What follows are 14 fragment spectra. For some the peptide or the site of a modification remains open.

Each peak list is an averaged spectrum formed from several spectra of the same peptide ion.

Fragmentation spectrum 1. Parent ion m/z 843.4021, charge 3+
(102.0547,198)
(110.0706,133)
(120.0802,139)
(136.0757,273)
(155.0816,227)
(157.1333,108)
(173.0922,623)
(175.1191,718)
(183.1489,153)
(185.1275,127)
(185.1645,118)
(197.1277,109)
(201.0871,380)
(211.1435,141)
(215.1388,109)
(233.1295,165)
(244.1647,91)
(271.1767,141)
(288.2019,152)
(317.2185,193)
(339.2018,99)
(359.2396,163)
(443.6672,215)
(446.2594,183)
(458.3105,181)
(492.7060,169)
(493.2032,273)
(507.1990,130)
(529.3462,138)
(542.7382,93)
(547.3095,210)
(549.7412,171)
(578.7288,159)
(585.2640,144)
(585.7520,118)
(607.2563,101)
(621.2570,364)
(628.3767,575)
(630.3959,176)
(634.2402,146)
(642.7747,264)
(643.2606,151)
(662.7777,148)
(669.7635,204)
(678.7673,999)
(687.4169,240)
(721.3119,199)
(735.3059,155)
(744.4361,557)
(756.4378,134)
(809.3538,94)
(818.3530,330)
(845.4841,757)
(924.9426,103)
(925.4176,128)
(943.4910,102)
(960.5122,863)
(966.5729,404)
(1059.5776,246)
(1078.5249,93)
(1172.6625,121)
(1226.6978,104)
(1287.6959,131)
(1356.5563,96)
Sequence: AEGDGEGFIVIDDLVDTGGTAVAIR and a potassium ion in place of a proton (+37.956 Da), position not fixed by the fragments, 99%
Explained peaks: 960.5122 is y10 | 845.4841 is y9 | 175.1191 is y1 | 173.0922 is a2 | 744.4361 is y8 | 201.0871 is b2 | 1059.5776 is y11 | 687.4169 is y7 | 102.0547 is Imm-E | 458.3105 is y4 | 630.3959 is y6 | 359.2396 is y3 | 288.2019 is y2 | 271.1767 is y2-NH3 | 120.0802 is Imm-F | 529.3462 is y5 | 1287.6959 is y13 | 185.1275 is internal-AI | 1172.6625 is y12 | 157.1333 is internal-AI-CO | 943.4910 is y10-NH3

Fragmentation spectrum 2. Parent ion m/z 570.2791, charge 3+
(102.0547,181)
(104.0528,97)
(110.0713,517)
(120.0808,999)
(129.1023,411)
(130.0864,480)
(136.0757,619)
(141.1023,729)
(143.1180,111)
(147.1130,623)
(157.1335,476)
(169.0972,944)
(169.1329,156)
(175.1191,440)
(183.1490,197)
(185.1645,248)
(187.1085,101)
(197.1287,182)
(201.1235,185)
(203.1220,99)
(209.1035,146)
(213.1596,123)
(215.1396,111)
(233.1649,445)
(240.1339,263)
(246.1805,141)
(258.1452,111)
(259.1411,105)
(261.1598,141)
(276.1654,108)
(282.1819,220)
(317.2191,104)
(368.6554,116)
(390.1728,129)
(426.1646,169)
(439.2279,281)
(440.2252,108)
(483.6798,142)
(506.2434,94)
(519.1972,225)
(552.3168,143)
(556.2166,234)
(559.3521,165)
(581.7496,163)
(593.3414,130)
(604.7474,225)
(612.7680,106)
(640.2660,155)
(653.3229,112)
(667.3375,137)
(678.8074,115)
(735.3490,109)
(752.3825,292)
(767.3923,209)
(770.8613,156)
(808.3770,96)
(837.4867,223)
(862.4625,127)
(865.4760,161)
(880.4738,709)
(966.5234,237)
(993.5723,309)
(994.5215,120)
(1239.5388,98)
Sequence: APAIVMDDADLELAVK + a potassium ion in place of a proton (+37.956 Da) (site open), 70% / APAIVMDDADIELAVK, carrying a potassium ion in place of a proton (+37.956 Da) at an undetermined site, 20%
Explained peaks under the best match: 169.0972 is b2 | 141.1023 is a2 | 147.1130 is y1 | 130.0864 is y1-NH3 | 129.1023 is y1-H2O | 240.1339 is b3 | 282.1819 is internal-PAI | 102.0547 is Imm-E | 770.8613 is y14 2+ | 246.1805 is y2 | 678.8074 is y12 2+ | 735.3490 is y13 2+ | 317.2191 is y3 | 1239.5388 is y11-H2O | 104.0528 is Imm-M

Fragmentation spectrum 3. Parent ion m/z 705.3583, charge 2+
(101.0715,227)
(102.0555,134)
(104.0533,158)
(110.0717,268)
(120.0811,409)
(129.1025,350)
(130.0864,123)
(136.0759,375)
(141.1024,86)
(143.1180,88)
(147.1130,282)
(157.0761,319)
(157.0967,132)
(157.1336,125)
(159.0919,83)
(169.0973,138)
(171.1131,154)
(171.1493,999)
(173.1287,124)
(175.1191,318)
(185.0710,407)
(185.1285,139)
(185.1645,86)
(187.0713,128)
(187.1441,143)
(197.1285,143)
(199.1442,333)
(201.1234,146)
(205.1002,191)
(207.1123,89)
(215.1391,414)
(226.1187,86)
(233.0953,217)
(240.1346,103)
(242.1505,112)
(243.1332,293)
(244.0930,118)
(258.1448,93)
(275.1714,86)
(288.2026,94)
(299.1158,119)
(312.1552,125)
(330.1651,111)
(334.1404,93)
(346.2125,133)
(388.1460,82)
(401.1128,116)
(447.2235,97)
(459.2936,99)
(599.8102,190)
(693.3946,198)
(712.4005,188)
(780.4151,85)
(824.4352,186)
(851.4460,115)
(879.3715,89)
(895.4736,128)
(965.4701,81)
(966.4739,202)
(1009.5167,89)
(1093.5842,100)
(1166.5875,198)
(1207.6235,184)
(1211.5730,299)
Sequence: VVN[Deamidated]SNAMSFLAQK, 95%
Explained peaks: 171.1493 is a2 | 120.0811 is Imm-F | 129.1025 is y1-H2O | 199.1442 is b2 | 1211.5730 is y11 | 147.1130 is y1 | 101.0715 is Imm-Q | 693.3946 is y6 | 824.4352 is y7 | 104.0533 is Imm-M | 346.2125 is y3 | 895.4736 is y8 | 130.0864 is y1-NH3 | 459.2936 is y4 | 258.1448 is y2-NH3 | 1009.5167 is y9 | 275.1714 is y2 | 388.1460 is internal-N[Deamidated]SNA

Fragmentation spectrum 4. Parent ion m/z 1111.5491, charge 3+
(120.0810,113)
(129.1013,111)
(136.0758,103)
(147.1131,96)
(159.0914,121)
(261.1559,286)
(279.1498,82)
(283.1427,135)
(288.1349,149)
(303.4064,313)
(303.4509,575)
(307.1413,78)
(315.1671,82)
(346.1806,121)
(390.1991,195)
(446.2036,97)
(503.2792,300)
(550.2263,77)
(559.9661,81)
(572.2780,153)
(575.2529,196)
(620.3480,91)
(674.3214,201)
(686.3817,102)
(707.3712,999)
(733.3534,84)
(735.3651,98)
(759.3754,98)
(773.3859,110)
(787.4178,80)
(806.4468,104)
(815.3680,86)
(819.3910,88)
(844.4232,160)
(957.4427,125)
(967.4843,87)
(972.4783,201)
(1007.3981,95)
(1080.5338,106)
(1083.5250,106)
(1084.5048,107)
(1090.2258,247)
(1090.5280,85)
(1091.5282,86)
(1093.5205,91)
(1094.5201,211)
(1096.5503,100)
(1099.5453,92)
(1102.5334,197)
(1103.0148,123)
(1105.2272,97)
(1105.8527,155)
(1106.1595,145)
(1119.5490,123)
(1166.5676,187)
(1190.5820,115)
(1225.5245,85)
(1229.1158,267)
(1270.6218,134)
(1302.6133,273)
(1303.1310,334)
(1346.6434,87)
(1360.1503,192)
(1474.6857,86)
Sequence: WTVNLDM[Oxidation]PSLSLRGESAPATAFGAAVVGGDNGR, 90%
Explained peaks: 1229.1158 is y26 2+ | 674.3214 is y7 | 972.4783 is y11 | 575.2529 is y6 | 1360.1503 is y28 2+ | 844.4232 is y9 | 288.1349 is b2 | 1119.5490 is y12 | 159.0914 is Imm-W | 346.1806 is y3 | 1190.5820 is y13 | 120.0810 is Imm-F | 773.3859 is y8 | 1080.5338 is y23 2+ | 315.1671 is internal-TVN

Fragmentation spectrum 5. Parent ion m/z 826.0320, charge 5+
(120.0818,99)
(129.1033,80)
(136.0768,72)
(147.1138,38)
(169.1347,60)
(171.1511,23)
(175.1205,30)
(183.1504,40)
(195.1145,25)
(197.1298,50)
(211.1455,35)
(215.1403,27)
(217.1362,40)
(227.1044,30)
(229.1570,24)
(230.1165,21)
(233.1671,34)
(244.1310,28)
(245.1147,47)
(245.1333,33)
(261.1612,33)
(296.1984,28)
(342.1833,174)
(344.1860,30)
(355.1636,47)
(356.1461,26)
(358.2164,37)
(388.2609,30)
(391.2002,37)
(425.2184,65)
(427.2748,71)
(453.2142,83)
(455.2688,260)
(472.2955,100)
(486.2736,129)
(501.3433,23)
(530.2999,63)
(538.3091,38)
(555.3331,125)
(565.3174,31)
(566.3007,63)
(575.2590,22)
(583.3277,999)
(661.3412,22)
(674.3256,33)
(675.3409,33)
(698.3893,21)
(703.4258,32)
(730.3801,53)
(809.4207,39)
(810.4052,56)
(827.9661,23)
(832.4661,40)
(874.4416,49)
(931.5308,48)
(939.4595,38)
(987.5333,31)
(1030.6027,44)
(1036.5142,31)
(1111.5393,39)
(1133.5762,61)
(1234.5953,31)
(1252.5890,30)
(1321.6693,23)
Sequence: VTYSNEAKAQMIGVREETLAQHGAVSEPVVVEMAIGALK, 60%
Explained peaks: 129.1033 is y1-H2O | 136.0768 is Imm-Y | 931.5308 is y9 | 1030.6027 is y10 | 832.4661 is y8 | 147.1138 is y1 | 703.4258 is y7 | 388.2609 is y4 | 501.3433 is y5

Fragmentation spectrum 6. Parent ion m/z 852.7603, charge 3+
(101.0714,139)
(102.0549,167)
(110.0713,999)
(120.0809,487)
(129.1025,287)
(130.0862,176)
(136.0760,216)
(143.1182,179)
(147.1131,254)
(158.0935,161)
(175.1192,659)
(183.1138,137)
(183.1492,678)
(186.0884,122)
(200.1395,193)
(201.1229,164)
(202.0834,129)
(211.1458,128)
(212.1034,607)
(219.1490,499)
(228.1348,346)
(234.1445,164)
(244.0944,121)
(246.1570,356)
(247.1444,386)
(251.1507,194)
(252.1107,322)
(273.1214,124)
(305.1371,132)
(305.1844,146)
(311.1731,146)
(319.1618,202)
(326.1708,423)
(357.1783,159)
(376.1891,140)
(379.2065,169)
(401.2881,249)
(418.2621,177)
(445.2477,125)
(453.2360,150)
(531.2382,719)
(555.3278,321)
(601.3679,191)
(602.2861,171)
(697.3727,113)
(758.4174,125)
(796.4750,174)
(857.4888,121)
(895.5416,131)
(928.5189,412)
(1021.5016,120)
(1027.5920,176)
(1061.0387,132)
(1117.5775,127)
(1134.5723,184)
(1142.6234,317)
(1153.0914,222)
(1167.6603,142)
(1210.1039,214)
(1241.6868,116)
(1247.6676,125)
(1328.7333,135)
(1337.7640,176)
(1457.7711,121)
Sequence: HNALNAAAAVAVATEEGIDDEAILR, carrying a sodium ion in place of a proton (+21.982 Da) at an undetermined site, 90%
Explained peaks: 110.0713 is Imm-H | 175.1192 is y1 | 252.1107 is b2 | 401.2881 is y3 | 1153.0914 is y23 2+ | 1210.1039 is y24 2+ | 601.3679 is y5 | 102.0549 is Imm-E | 158.0935 is y1-NH3 | 305.1371 is b3-H2O | 1061.0387 is y21 2+ | 1117.5775 is y22 2+

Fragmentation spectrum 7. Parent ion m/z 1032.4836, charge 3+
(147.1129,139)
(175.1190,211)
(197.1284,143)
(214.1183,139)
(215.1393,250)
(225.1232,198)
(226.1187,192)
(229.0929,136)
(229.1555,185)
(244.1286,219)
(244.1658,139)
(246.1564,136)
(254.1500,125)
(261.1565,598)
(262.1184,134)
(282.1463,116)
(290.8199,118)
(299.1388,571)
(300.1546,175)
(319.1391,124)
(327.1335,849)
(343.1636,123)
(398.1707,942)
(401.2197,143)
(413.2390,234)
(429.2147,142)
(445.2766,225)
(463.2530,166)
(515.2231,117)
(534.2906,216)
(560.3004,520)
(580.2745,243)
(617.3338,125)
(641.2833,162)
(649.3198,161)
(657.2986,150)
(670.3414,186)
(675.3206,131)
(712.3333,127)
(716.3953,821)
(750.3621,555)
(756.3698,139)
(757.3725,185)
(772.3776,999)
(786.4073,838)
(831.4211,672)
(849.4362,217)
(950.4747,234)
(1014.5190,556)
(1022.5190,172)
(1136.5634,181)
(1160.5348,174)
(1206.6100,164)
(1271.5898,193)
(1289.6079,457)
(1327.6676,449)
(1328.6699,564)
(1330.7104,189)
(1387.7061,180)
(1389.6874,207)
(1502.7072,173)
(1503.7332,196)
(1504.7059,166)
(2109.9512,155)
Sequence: YYAVTVAN[Deamidated]DGTVTMATGATAN[Deamidated]ATVTDANTTK, 90%
Explained peaks: 398.1707 is b3 | 327.1335 is b2 | 831.4211 is y8-H2O | 299.1388 is a2 | 750.3621 is y7 | 580.2745 is b5-H2O | 950.4747 is y9 | 244.1286 is internal-ATA | 849.4362 is y8 | 534.2906 is y5 | 226.1187 is internal-ATA-H2O | 1136.5634 is y11 | 463.2530 is y4 | 649.3198 is y6 | 147.1129 is y1

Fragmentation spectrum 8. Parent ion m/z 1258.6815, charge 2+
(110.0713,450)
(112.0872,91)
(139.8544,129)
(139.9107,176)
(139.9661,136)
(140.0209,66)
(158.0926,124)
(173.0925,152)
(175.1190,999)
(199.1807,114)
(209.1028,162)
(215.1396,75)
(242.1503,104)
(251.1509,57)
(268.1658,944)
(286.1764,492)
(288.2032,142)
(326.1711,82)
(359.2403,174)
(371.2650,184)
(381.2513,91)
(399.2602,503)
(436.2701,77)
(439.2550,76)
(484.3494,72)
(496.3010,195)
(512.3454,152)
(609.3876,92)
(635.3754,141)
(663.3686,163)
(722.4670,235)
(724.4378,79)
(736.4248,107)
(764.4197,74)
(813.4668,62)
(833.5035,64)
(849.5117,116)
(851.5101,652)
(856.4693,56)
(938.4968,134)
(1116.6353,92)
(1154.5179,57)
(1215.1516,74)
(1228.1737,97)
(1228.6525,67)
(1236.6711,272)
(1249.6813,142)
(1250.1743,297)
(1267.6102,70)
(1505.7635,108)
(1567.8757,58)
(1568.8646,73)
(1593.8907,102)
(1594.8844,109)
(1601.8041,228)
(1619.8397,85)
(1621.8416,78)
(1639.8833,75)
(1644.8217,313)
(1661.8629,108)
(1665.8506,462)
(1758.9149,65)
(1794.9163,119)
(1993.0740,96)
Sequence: ATLLIETLPAVFQMDEILHALR, carrying a sodium ion in place of a proton (+21.982 Da) at an undetermined site, 99%
Explained peaks: 175.1190 is y1 | 268.1658 is b3-H2O | 851.5101 is y7 | 399.2602 is b4 | 286.1764 is b3 | 1665.8506 is b15 | 110.0713 is Imm-H | 1250.1743 is precursor-NH3 2+ | 722.4670 is y6 | 496.3010 is y4 | 371.2650 is a4 | 359.2403 is y3 | 663.3686 is b6 | 209.1028 is internal-HA | 512.3454 is b5 | 173.0925 is b2 | 288.2032 is y2 | 1249.6813 is precursor-H2O 2+ | 635.3754 is a6 | 158.0926 is y1-NH3 | 736.4248 is a7 | 609.3876 is y5 | 381.2513 is b4-H2O | 112.0872 is Imm-R-NH3 | 1621.8416 is y14-H2O | 215.1396 is internal-TL | 764.4197 is b7 | 484.3494 is a5 | 833.5035 is y7-H2O | 251.1509 is internal-LH

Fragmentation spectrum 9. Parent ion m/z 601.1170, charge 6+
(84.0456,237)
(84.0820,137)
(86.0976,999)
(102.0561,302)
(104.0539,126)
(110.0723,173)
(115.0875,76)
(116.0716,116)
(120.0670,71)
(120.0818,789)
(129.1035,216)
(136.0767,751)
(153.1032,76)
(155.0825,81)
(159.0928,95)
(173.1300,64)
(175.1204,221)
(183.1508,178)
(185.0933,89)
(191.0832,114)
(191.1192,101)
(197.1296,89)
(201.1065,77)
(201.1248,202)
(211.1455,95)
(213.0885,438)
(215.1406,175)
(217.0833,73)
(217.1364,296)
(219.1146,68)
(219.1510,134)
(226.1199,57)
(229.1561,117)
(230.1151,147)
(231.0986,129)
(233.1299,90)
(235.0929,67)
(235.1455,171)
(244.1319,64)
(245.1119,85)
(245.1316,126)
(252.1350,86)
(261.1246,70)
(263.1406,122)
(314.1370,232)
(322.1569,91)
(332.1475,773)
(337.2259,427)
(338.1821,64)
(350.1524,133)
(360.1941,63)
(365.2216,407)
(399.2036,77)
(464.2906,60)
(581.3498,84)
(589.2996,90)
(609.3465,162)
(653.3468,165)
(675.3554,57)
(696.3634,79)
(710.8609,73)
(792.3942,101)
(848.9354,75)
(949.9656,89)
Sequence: YWFEEPYEAFVELSDLYDKHIHDQSERR, 90%
Explained peaks: 86.0976 is Imm-L/I | 120.0818 is Imm-F | 136.0767 is Imm-Y | 102.0561 is Imm-E | 84.0456 is Imm-E-H2O | 175.1204 is y1 | 201.1248 is internal-LS | 110.0723 is Imm-H | 653.3468 is y10 2+ | 84.0820 is Imm-K-NH3 | 350.1524 is b2 | 792.3942 is y12 2+ | 191.1192 is internal-AF-CO | 159.0928 is Imm-W | 322.1569 is a2 | 589.2996 is y9 2+ | 233.1299 is internal-PY-CO | 949.9656 is y15 2+ | 848.9354 is y13 2+ | 217.0833 is internal-SE | 710.8609 is y11 2+ | 261.1246 is internal-PY | 219.1146 is internal-AF | 244.1319 is internal-DK | 173.1300 is internal-LS-CO | 338.1821 is y5 2+ | 675.3554 is y5

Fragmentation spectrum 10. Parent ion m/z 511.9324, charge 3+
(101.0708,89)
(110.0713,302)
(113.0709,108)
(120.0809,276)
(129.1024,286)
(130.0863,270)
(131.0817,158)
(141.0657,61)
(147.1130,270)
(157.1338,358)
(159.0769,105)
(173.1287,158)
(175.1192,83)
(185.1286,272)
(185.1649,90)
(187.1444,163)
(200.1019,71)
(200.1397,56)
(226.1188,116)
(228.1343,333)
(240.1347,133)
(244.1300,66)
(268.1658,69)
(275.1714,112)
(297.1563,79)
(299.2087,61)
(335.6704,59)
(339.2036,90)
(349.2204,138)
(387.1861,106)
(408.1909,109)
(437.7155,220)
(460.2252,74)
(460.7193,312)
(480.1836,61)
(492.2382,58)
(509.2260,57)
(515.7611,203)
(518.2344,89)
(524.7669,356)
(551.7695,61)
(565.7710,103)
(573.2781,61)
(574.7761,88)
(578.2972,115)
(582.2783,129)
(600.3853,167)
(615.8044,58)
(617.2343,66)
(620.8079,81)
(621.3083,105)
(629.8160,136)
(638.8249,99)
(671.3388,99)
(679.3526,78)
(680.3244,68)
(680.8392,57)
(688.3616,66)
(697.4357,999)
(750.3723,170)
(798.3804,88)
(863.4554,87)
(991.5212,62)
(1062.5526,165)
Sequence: GTVIDHIPAQIGFK and a potassium ion in place of a proton (+37.956 Da), position not fixed by the fragments, 90%
Explained peaks: 524.7669 is y9 2+ | 110.0713 is Imm-H | 120.0809 is Imm-F | 131.0817 is a2 | 629.8160 is y11-H2O 2+ | 240.1347 is b3-H2O | 582.2783 is y10 2+ | 159.0769 is b2 | 638.8249 is y11 2+ | 101.0708 is Imm-Q | 798.3804 is y7 | 297.1563 is internal-PAQ | 679.3526 is y12-H2O 2+ | 688.3616 is y12 2+ | 573.2781 is y10-H2O 2+ | 141.0657 is b2-H2O

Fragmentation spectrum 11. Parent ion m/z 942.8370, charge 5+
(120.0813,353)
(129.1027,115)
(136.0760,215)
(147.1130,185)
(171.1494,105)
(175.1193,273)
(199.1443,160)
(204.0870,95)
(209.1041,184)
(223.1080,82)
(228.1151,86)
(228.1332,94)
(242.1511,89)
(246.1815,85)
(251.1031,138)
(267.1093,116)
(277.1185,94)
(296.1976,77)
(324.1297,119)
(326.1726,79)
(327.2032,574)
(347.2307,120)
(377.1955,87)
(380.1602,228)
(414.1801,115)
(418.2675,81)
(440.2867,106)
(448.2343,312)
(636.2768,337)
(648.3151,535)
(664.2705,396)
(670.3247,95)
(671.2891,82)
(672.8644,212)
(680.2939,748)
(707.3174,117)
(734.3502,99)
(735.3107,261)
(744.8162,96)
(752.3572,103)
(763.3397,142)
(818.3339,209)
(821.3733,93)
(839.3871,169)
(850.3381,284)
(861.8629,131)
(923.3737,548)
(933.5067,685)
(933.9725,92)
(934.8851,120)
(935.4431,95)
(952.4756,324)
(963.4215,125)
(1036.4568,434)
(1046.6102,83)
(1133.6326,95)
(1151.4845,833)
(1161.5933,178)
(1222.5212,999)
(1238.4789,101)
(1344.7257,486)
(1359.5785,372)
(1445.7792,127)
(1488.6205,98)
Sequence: YSFEHADIC[Carbamidomethyl]DAEAMARIFAQHQPDAVM[Oxidation]HLAAESHVDRSITGP, 30% / YSFEHADIC[Carbamidomethyl]DAEAM[Oxidation]ARIFAQHQPDAVMHLAAESHVDRSITGP, 30%
Same sequence; the site is what is uncertain.
Explained peaks under the best match: 664.2705 is b5 | 120.0813 is Imm-F | 636.2768 is a5 | 850.3381 is b7 | 735.3107 is b6 | 380.1602 is b3-H2O | 136.0760 is Imm-Y | 251.1031 is b2 | 963.4215 is b8 | 707.3174 is a6 | 1238.4789 is b10 | 223.1080 is a2

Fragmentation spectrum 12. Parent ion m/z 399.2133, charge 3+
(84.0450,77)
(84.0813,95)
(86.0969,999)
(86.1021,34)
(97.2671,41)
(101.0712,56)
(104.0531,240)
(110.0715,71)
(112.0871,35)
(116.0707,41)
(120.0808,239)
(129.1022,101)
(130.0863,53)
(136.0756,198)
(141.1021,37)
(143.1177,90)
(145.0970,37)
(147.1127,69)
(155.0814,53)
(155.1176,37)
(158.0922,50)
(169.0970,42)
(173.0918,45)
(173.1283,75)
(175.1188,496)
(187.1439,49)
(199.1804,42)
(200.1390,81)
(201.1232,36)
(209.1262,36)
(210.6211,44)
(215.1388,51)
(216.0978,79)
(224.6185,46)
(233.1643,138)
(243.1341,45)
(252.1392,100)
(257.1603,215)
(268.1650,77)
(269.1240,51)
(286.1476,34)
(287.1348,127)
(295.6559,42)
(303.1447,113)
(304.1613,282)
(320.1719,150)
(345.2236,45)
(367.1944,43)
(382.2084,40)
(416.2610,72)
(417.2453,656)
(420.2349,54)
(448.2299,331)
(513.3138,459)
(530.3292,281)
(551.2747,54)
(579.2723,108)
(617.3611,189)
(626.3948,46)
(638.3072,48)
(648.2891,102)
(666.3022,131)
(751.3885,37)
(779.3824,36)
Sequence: YRQMSLLER, 99%
Explained peaks: 86.0969 is Imm-L/I | 417.2453 is y3 | 175.1188 is y1 | 448.2299 is b3 | 304.1613 is y2 | 530.3292 is y4 | 104.0531 is Imm-M | 136.0756 is Imm-Y | 617.3611 is y5 | 320.1719 is b2 | 666.3022 is b5 | 287.1348 is y2-NH3 | 303.1447 is b2-NH3 | 579.2723 is b4 | 648.2891 is b5-H2O | 84.0450 is Imm-E-H2O | 173.1283 is internal-SL-CO | 101.0712 is Imm-Q | 551.2747 is a4 | 420.2349 is a3 | 215.1388 is internal-LE-CO | 158.0922 is y1-NH3 | 638.3072 is a5 | 224.6185 is b3 2+ | 243.1341 is internal-LE | 751.3885 is a6 | 779.3824 is b6 | 201.1232 is internal-SL | 209.1262 is y3 2+ | 112.0871 is Imm-R-NH3 | 286.1476 is y2-H2O

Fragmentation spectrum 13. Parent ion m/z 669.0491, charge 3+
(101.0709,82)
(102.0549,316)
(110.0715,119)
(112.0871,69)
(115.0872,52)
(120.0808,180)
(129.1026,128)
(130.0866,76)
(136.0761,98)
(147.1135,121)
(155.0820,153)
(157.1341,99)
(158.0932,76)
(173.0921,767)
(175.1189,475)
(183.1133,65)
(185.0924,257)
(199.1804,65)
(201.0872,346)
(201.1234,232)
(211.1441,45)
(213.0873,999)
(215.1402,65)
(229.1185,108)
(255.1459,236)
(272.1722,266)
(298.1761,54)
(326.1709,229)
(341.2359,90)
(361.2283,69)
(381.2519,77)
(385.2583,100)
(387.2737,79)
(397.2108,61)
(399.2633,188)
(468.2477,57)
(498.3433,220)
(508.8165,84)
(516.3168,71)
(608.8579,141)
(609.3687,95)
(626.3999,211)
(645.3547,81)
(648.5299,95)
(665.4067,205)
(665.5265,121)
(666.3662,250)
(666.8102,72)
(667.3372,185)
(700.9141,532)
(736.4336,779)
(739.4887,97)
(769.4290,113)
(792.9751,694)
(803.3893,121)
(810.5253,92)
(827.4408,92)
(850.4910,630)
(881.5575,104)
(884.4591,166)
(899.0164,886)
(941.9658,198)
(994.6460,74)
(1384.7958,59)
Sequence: AEPDITALAELAALQLLPR, 99%
Explained peaks: 173.0921 is a2 | 175.1189 is y1 | 201.0872 is b2 | 102.0549 is Imm-E | 272.1722 is y2 | 255.1459 is y2-NH3 | 326.1709 is internal-PDI | 498.3433 is y4 | 626.3999 is y5 | 399.2633 is internal-ITAL | 881.5575 is y8 | 385.2583 is y3 | 739.4887 is y6 | 609.3687 is y5-NH3 | 810.5253 is y7 | 101.0709 is Imm-Q | 158.0932 is y1-NH3 | 994.6460 is y9 | 112.0871 is Imm-R-NH3

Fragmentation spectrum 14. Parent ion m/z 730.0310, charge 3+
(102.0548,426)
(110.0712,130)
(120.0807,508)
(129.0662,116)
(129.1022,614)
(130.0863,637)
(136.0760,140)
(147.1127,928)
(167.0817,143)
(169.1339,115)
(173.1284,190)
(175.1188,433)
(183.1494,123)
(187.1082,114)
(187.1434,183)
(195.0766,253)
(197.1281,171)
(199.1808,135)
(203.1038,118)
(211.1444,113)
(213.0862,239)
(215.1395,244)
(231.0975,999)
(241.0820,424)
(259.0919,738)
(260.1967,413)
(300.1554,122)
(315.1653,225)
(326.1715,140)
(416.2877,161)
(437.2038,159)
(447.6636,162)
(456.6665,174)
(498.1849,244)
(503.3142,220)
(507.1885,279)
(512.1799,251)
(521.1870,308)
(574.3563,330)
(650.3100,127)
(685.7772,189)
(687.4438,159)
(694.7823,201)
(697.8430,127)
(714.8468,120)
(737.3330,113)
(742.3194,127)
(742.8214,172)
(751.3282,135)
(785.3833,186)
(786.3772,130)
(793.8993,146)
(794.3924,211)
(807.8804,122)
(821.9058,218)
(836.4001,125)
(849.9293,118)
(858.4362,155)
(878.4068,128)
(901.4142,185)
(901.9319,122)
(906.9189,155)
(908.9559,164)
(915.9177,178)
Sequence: EELTEASNELFSLIASGVIK + a potassium ion in place of a proton (+37.956 Da) (site open), 90%
Explained peaks: 231.0975 is a2 | 147.1127 is y1 | 259.0919 is b2 | 130.0863 is y1-NH3 | 129.1022 is y1-H2O | 120.0807 is Imm-F | 102.0548 is a1 | 241.0820 is b2-H2O | 260.1967 is y2 | 574.3563 is y6 | 215.1395 is internal-LT | 315.1653 is internal-ASGV | 503.3142 is y5 | 187.1434 is internal-LT-CO | 197.1281 is internal-LT-H2O | 908.9559 is y17 2+ | 416.2877 is y4 | 687.4438 is y7 | 858.4362 is y16 2+ | 849.9293 is y16-NH3 2+

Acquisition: The biological source of the sample is Escherichia coli. The technique used to fragment the peptides was HCD.